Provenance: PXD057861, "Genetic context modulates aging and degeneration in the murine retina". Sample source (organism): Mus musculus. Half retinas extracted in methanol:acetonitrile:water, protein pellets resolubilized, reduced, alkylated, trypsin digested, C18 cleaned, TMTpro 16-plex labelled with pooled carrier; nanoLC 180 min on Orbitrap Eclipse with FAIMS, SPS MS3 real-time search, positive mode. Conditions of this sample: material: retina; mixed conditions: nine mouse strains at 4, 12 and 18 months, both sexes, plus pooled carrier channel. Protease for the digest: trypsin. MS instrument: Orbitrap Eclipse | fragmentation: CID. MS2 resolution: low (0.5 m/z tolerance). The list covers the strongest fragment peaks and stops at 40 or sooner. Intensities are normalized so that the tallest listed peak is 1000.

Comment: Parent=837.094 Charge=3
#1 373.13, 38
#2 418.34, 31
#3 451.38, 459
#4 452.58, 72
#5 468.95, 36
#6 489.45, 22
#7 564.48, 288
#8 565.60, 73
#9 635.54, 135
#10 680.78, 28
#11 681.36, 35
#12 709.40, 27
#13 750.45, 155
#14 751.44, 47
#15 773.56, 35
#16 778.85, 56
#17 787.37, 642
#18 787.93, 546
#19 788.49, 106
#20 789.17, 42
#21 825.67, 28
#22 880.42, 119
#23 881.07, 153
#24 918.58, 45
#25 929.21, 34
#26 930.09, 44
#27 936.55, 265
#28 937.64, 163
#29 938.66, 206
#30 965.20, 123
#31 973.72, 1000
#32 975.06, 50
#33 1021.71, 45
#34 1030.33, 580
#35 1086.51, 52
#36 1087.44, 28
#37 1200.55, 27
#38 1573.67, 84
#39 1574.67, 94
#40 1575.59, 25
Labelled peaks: 973.72 = b(14)^2+, 787.37 = b(11)^2+, 1030.33 = b(15)^2+, 451.38 = y(1), 564.48 = y(2), 936.55 = y(5), 937.64 = y(5) M+1, 750.45 = y(4), 635.54 = y(3), 880.42 = b(12)^2+, 1574.67 = b(11) M+1, 1573.67 = b(11), 565.60 = y(2) M+1, 452.58 = y(1) M+1, 1086.51 = b(7), 751.44 = y(4) M+1, 918.58 = y(5)-H2O, 468.95 = y(5)^2+, 418.34 = b(1), 680.78 = b(9)^2+, 1087.44 = b(7) M+1, 1200.55 = b(8), 709.40 = b(4), 489.45 = b(2)
Rank 1: [TMTpro]-LAGYDDFNC[Carbamidomethyl]NVWDALK[TMTpro] (almost certain)
Modified residues: a TMTpro tag on the N-terminus, carbamidomethylation on C9 and a TMTpro tag on K16 | Calculated mass: 2508.2604 Da | Share of listed intensity explained: 74% | Organism: Mus musculus | Measured neutral mass: 2508.260 Da | Stretches of unproven order: G3-Y4, D5-F7, N10-V11